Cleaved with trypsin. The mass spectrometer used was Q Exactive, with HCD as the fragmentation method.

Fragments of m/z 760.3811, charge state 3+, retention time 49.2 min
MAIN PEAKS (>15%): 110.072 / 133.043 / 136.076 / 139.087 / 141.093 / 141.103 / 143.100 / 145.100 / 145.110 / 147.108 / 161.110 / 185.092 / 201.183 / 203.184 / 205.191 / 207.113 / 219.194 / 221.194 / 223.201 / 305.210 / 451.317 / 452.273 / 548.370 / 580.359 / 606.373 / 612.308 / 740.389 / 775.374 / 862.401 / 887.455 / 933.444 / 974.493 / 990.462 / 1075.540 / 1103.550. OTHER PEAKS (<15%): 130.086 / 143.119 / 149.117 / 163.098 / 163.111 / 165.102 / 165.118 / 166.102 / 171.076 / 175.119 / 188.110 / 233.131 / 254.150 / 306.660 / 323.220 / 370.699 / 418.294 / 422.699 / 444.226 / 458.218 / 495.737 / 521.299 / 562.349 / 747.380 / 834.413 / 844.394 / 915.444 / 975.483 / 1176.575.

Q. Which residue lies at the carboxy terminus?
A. Lysine [K].

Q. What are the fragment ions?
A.
- 451.317: y1
- 580.359: y2
- 740.389: y3
- 370.699: y3++
- 887.455: y4
- 444.226: y4++
- 974.493: y5
- 1075.540: y6
- 1176.575: y7
- 834.413: y12++
- 452.273: b1
- 612.308: b2
- 775.374: b3
- 862.401: b4
- 933.444: b5
- 990.462: b6
- 1103.550: b7
- 562.349: y2-H2O
- 844.394: b4-H2O
- 915.444: b5-H2O
- 747.380: a3
- 133.043: immonium C(cam)
- 136.076: immonium Y
- 305.210: intact tag

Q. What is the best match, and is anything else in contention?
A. [iTRAQ8plex]-FC[Carbamidomethyl]YSAGLTTSFC[Carbamidomethyl]EK[iTRAQ8plex]
Match probability: 99%

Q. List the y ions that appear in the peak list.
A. y1, y2, y3, y4, y5, y6, y7 and y12.

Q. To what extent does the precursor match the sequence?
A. The deviation from the calculated m/z of 760.3814 is -0.4 ppm.

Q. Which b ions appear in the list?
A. b1, b2, b3, b4, b5, b6 and b7.